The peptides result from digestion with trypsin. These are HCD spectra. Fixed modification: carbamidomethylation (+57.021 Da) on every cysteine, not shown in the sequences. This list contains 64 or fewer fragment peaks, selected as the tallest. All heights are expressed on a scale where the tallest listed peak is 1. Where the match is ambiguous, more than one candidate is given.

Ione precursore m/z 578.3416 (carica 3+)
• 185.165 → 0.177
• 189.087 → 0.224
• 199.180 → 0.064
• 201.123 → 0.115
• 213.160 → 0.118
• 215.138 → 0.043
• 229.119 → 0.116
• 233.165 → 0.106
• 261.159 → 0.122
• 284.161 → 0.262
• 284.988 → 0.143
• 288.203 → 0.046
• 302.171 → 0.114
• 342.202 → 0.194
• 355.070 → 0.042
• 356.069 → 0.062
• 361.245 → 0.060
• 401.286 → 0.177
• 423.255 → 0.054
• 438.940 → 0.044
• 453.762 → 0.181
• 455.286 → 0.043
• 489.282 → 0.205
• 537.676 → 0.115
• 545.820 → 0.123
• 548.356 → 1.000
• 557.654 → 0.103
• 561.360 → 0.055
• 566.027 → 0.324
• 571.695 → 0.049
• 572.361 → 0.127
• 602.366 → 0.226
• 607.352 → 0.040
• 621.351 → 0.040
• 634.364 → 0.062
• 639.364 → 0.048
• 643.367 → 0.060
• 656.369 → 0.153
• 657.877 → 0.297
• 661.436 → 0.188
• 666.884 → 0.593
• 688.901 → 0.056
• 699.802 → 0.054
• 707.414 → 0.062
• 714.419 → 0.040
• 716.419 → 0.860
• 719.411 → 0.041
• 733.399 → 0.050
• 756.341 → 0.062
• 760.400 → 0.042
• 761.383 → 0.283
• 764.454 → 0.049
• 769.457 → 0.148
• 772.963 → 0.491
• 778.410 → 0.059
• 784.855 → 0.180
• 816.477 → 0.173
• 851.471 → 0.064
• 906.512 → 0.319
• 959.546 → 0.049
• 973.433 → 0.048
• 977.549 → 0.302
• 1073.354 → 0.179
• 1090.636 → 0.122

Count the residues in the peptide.
It has 16 residues.

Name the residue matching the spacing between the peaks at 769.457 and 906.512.
Spacing 137.055 -> histidine (H), residue mass 137.059.

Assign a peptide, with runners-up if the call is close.
TSLVQ[Deamidated]LLAHLTGHTLK [0.99]

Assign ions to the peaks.
y3 (361.25) | y6 (656.37) | y7 (769.46) | y8 (906.51) | y8++ (453.76) | y9 (977.55) | y9++ (489.28) | y10 (1090.64) | y10++ (545.82) | y11++ (602.37) | y12++ (666.88) | y13++ (716.42) | y14++ (772.96) | y15++ (816.48) | b2 (189.09) | b3 (302.17) | b6 (643.37) | y9-H2O (959.55) | y12-H2O++ (657.88) | y13-H2O++ (707.41) | y14-NH3++ (764.45) | b3-H2O (284.16) | int LV-CO (185.17) | int SL (201.12) | int LV (213.16) | int LT (215.14) | int VQ[Deamidated] (229.12) | int LVQ[Deamidated] (342.20) | int LVQ[Deamidated]L (455.29)

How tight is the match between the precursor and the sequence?
By calculation the m/z is 578.3367, which means an error of +8.4 ppm.

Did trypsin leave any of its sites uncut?
No missed sites.

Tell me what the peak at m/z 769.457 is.
m/z 769.457 is y7: the last 7 residues (LTGHTLK), charge 1+.

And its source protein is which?
Midasin (MDN1, Q9NU22), residues 2073 to 2088.